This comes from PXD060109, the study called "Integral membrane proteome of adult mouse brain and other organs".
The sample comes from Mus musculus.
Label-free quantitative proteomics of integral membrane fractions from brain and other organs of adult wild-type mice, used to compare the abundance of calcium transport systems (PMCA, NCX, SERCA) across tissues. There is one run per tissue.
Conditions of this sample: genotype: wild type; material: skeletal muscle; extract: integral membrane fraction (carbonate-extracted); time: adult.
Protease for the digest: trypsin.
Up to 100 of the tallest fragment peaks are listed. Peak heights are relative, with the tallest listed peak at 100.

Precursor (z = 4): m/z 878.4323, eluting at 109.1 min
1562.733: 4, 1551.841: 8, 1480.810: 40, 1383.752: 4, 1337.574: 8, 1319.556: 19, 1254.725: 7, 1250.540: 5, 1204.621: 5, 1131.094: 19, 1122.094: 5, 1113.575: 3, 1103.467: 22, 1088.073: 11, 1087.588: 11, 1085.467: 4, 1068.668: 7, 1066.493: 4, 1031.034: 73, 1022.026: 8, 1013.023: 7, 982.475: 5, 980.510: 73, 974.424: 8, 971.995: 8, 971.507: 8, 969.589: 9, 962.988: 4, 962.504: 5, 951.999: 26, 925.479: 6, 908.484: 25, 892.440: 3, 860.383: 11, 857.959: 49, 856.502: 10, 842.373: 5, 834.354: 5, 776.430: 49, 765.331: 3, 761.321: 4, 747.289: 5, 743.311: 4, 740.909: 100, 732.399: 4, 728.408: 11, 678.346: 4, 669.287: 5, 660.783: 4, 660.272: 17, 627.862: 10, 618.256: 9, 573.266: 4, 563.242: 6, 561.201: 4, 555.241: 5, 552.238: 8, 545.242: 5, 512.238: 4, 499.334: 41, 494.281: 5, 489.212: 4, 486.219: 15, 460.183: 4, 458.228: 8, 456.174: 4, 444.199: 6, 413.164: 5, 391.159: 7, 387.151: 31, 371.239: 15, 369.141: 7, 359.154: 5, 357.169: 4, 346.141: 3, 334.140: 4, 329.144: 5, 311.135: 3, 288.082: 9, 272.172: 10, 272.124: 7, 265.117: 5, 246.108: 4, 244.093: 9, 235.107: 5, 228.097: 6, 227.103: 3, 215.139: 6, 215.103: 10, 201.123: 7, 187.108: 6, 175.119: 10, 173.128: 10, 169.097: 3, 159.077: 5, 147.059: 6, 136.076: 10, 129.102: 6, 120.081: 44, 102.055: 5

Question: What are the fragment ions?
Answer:
175.119: y1 +R
371.239: y3 +PV
499.334: y4 +K
728.408: y6 +ND
856.502: y7 +K
969.589: y8 +L
1254.725: y11 +GEV
627.862: y11++
1383.752: y12 +E
1480.810: y13 +P
740.909: y13++
494.281: y13+++
1551.841: y14 +A
776.430: y14++
857.959: y15++ +Y
908.484: y16++ +T
951.999: y17++ +S
980.510: y18++ +G
1031.034: y19++ +T
1087.588: y20++ +I
1131.094: y21++ +S
1204.621: y22++ +F
215.103: b2 +VD
272.124: b3 +G
387.151: b4 +D
486.219: b5 +V
660.272: b6 +C(pam)
747.289: b7 +S
860.383: b8 +L
974.424: b9 +N
1103.467: b10 +E
1250.540: b11 +F
1337.574: b12 +S
732.399: y13-NH3++
971.507: y18-H2O++
971.995: y18-NH3++
1022.026: y19-H2O++
1122.094: y21-H2O++
369.141: b4-H2O
842.373: b8-H2O
1085.467: b10-H2O
1319.556: b12-H2O
187.108: a2
359.154: a4
458.228: a5
159.077: int. TG
169.097: int. AP
173.128: int. SL-CO
201.123: int. SL
215.139: int. IT
227.103: int. PE
228.097: int. TGS-H2O
235.107: int. FS
244.093: int. NE
246.108: int. TGS
265.117: int. TY
288.082: int. DGD
391.159: int. NEF
413.164: int. PEGE
489.212: int. C(pam)SLN
512.238: int. PEGEV
102.055: imm. E
120.081: imm. F
136.076: imm. Y

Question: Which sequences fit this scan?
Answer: VDGDVC(pam)SLNEFSITGSTYAPEGEVLKNDKPVR
Conf.: probable, 90%

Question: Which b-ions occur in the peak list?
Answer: b2, b3, b4, b5, b6, b7, b8, b9, b10, b11 and b12.

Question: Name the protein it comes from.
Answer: Sarcoplasmic/endoplasmic reticulum calcium ATPase 1 (Atp2a1, Q8R429), residues 372 to 403.

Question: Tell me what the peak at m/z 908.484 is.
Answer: The peak at m/z 908.484 belongs to y16++, i.e. the last 16 residues (TYAPEGEVLKNDKPVR), charge 2+.

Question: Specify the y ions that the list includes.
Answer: y1, y3, y4, y6, y7, y8, y11, y12, y13, y14, y15, y16, y17, y18, y19, y20, y21 and y22.